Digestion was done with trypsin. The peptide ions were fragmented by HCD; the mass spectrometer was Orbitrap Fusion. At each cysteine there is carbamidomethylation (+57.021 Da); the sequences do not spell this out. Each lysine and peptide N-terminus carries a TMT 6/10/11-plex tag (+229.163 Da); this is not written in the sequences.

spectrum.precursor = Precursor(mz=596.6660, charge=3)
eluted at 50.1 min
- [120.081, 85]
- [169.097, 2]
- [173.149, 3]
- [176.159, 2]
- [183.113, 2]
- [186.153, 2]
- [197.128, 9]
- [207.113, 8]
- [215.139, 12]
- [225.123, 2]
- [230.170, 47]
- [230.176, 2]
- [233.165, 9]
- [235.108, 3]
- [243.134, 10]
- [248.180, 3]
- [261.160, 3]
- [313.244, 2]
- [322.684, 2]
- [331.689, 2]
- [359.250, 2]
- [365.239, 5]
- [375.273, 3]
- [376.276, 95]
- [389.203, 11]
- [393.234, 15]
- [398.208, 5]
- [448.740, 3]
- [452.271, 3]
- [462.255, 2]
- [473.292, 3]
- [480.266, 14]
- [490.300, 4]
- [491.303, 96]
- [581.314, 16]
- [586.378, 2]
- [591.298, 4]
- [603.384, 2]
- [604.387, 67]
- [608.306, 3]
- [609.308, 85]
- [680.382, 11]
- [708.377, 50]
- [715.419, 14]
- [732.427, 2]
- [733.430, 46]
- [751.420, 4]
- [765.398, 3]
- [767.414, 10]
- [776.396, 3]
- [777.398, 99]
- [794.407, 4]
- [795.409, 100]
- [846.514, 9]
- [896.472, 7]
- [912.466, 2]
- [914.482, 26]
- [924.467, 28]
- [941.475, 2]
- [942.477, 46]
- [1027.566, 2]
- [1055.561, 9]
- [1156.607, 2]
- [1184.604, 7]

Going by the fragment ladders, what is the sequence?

The 3+ precursor at m/z 596.6660 corresponds to a neutral mass of 1786.976 Da.

y ions, from the C-terminus, starting at water plus a proton (19.018):
y1 376.276: +357.258 = K(+229.16)
y2 491.303: +115.027 = D
y3 604.387: +113.084 = L/I
y4 733.430: +129.043 = E
y5 846.514: +113.084 = L/I
How far from the last y ion to MH+? 941.47 = an unread stretch

b-ion ladder, read starting at the N-terminus, from a single proton (1.007):
b1 393.234: +392.227 = Y with the terminal +229.16
b2 480.266: +87.032 = S
b3 609.308: +129.042 = E
b4 708.377: +99.069 = V
b5 795.409: +87.032 = S
b6 942.477: +147.068 = F
b7 1055.561: +113.084 = L/I
b8 1184.604: +129.043 = E
MH+ minus water minus the last b ion: 585.37 = an unread stretch

matched_peptide = YSEVSFLELDK; calculated_mass = 1786.976 Da. These steps cannot tell L from I.

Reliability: 99%
Marked peaks:
- b5, 795.409
- b5-18, 777.398
- y2, 491.303
- y1, 376.276
- imm(F), 120.081
- b3, 609.308
- y3, 604.387
- b4, 708.377
- intact tag, 230.170
- y4, 733.430
- b6, 942.477
- b6-18, 924.467
- a6, 914.482
- a3, 581.314
- b1, 393.234
- b2, 480.266
- y4-18, 715.419
- int LE-28, 215.139
- a4, 680.382
- a5, 767.414
- int LE, 243.134
- b7, 1055.561
- y5, 846.514
- int FL-28, 233.165
- int SF-28, 207.113
- b8, 1184.604
- a1, 365.239
- b3-18, 591.298
- int SF, 235.108
- int FL, 261.160
- y2-18, 473.292
- a2, 452.271
- b2-18, 462.255
- a7, 1027.566
- int LE-18, 225.123
- y3-18, 586.378
- y1-17, 359.250
- a8, 1156.607